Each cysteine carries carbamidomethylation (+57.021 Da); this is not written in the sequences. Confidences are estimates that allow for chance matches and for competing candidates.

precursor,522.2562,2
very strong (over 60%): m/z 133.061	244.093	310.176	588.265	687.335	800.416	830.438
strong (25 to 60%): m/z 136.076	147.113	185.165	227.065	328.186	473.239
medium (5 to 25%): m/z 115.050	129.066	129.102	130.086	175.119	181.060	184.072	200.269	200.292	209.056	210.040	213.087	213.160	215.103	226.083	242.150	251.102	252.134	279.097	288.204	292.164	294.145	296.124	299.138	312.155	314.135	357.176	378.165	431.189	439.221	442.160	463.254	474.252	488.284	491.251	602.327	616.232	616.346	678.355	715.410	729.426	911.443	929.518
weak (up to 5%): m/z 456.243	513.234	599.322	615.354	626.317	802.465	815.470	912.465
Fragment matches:
129.102: y1-H2O
130.086: y1-NH3
136.076: Imm-Y
147.113: y1
215.103: internal-VD
226.083: b2-H2O
227.065: b2-NH3
242.150: internal-QL
244.093: b2
251.102: internal-DY-CO
279.097: internal-DY
292.164: y2-H2O
310.176: y2
357.176: b3
378.165: internal-VDY
439.221: b4-NH3
442.160: internal-DYY
456.243: b4
473.239: y3
491.251: internal-LVDY
588.265: y4
687.335: y5
800.416: y6
911.443: y7-NH3
Rank 1: DQLVDYYK (near certain, 99%)
PTMs: none
Chemical formula: C48H70N10O16
Monoisotopic mass: 1042.4971 Da
Precursor error: +0.7 ppm
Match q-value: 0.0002
Source protein: Protein dj-1beta (LOC551882, A0A7M7GPV3)
Protein positions: 166-173
Probable co-eluting peptide: LVDLQVAER (2+), giving y1 175.119, b2 213.160, b3 328.186, y5 602.327, y6 715.410, y7 830.438

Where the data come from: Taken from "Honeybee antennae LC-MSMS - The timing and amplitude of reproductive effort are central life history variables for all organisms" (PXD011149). Source organism: Apis mellifera. The digest was prepared with trypsin. Acquisition instrument: Q Exactive.